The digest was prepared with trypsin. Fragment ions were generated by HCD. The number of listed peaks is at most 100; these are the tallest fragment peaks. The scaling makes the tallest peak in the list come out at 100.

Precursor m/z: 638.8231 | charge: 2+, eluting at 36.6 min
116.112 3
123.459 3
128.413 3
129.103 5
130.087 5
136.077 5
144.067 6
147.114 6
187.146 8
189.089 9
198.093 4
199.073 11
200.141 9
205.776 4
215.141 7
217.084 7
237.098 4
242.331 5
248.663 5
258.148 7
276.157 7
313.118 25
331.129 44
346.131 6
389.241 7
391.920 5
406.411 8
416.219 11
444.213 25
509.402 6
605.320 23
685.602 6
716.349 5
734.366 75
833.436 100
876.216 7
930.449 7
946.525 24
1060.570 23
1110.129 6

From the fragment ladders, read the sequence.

The uncharged mass of the precursor at m/z 638.8231 (2+) is 1275.632 Da.

Starting from water plus a proton (19.018), the y series reads from the C-terminus:
y1 147.114: +128.096 = K
y2 276.157: +129.043 = a mass that would fit E
y3 389.241: +113.084 = L/I
y5 605.320: +216.079 = perhaps D + T, or E + S (order unknown)
y6 734.366: +129.046 = E
y7 833.436: +99.070 = V
y8 946.525: +113.089 = L/I
y9 1060.570: +114.045 = N
Spacing between the final y ion and MH+: 216.07 = perhaps D + T, or E + S (order unknown)

The b series goes from the N-terminus, and its starting value is a proton (1.007):
b2 217.084: +216.077 = perhaps D + T, or E + S (order unknown)
b3 331.129: +114.045 = N
b4 444.213: +113.084 = L/I

Reading, N- to C-terminus: [216.077]NLVE[216.079]L[129.043]K (unresolved stretches are given as masses). L is written for L/I.

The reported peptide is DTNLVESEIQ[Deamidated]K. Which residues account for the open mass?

216.077: DT, 216.075 by calculation
216.079: SE, 216.075 by calculation
129.043: Q[Deamidated], 129.043 by calculation
Its calculated mass is 1275.619 Da, and the precursor gives 1275.632.

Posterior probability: 0.99
Interpreted peaks:
m/z 129.10: y1-H2O
m/z 130.09: y1-NH3
m/z 147.11: y1
m/z 189.09: a2
m/z 199.07: b2-H2O
m/z 217.08: b2
m/z 258.15: y2-H2O
m/z 276.16: y2
m/z 313.12: b3-H2O
m/z 331.13: b3
m/z 346.13: int ESE
m/z 389.24: y3
m/z 416.22: a4
m/z 444.21: b4
m/z 605.32: y5
m/z 716.35: y6-H2O
m/z 734.37: y6
m/z 833.44: y7
m/z 946.53: y8
m/z 1060.57: y9